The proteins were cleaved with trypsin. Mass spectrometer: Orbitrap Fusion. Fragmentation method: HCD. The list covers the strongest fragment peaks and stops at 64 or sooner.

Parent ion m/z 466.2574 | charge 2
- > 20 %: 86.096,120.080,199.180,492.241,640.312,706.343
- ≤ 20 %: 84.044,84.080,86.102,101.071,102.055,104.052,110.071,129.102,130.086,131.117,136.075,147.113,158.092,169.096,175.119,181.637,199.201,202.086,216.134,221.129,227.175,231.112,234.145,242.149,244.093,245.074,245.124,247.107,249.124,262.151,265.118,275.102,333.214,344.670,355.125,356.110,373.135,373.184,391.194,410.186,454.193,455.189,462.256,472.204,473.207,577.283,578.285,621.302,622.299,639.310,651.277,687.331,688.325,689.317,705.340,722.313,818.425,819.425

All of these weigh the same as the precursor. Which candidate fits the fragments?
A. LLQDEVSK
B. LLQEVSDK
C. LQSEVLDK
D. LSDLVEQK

Candidate A.

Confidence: near certain, 99%
Assignments: 84.044 imm. E-H2O | 84.080 imm. K-NH3 | 86.096 imm. L/I | 101.071 imm. Q | 102.055 imm. E | 129.102 y1-H2O | 130.086 y1-NH3 | 147.113 y1 | 199.180 a2 | 216.134 y2-H2O | 227.175 b2 | 234.145 y2 | 333.214 y3 | 355.125 QDE-H2O internal | 373.135 QDE internal | 462.256 y4 | 472.204 QDEV internal | 577.283 y5 | 687.331 y6-H2O | 705.340 y6 | 818.425 y7